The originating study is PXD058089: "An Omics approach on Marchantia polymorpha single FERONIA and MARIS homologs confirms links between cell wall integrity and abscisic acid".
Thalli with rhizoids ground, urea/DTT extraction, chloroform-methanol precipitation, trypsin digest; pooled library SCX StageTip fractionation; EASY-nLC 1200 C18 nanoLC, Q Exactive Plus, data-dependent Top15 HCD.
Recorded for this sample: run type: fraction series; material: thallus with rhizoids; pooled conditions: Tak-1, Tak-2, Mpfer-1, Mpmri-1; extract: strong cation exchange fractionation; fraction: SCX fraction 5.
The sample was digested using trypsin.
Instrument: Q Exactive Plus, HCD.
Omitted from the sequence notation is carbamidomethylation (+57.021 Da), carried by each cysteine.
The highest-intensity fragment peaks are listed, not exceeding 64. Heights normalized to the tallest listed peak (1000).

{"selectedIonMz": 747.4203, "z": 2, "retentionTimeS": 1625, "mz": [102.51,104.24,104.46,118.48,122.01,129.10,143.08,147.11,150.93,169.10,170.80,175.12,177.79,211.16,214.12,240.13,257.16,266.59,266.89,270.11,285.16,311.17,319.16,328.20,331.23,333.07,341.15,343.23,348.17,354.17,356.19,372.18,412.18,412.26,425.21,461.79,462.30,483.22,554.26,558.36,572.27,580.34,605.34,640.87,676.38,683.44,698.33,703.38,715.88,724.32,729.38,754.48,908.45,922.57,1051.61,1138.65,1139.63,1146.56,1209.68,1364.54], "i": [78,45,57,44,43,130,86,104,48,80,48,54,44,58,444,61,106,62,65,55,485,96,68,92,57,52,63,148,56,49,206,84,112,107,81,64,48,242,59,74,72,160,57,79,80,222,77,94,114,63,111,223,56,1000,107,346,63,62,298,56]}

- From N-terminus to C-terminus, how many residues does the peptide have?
  16 residues in total.

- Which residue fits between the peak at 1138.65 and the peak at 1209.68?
  The interval measures 71.03 and matches alanine (A), residue mass 71.04.

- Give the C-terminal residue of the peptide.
  Residue: lysine (K).

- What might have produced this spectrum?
  AAAAASEPAPVSKPVK (prob. 99%)

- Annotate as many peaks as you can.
  129.10 -> y1-H2O, 143.08 -> b2, 147.11 -> y1, 169.10 -> internal-PA, 214.12 -> b3, 257.16 -> a4, 285.16 -> b4, 328.20 -> a5, 343.23 -> y3, 356.19 -> b5, 412.26 -> internal-PVSK, 425.21 -> b6-H2O, 461.79 -> y9++, 554.26 -> b7-H2O, 558.36 -> y5, 572.27 -> b7, 580.34 -> internal-PAPVSK, 605.34 -> y12++, 640.87 -> y13++, 676.38 -> y14++, 703.38 -> y15-NH3++, 754.48 -> y7, 922.57 -> y9, 1051.61 -> y10, 1138.65 -> y11, 1209.68 -> y12

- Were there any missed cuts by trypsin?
  No site was missed.

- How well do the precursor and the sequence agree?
  theoretical_mz=747.4197; error=+0.7 ppm.